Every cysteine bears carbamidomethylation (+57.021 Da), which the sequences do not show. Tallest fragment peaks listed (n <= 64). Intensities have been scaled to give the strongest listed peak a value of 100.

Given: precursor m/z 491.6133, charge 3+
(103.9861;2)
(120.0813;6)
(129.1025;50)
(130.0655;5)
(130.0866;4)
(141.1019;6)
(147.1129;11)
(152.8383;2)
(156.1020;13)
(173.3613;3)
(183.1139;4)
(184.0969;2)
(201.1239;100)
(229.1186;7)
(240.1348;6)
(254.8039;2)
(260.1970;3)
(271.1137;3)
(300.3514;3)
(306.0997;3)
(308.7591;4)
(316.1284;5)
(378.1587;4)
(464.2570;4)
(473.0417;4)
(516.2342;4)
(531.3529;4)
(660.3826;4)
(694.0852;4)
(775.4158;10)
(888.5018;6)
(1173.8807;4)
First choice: DIVEKLDESALLK 99%
Modifications: none
Calculated mass: 1471.8134 Da
Error: +3.2 ppm
Intensity explained: 68%
Cleavages seen: 7 of 12
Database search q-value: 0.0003
From protein: Autotransporter domain-containing protein (HMPREF9195_01204, A0AA87NRW3)
Residues: 273-285
Observed mass: 1471.818 Da
Residues whose order the peaks leave open: D1-I2, V3-K5, S9-L11
Peak identities:
m/z 147.11: y1
m/z 260.20: y2
m/z 531.35: y5
m/z 660.38: y6
m/z 775.42: y7
m/z 888.50: y8
m/z 229.12: b2
m/z 129.10: y1-H2O
m/z 130.09: y1-NH3
m/z 201.12: a2

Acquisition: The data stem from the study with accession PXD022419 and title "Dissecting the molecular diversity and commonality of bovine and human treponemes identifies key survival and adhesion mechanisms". Conditions of this sample: material: cell pellet. Proteins were proteolysed with trypsin. Note that the instrument was Q Exactive.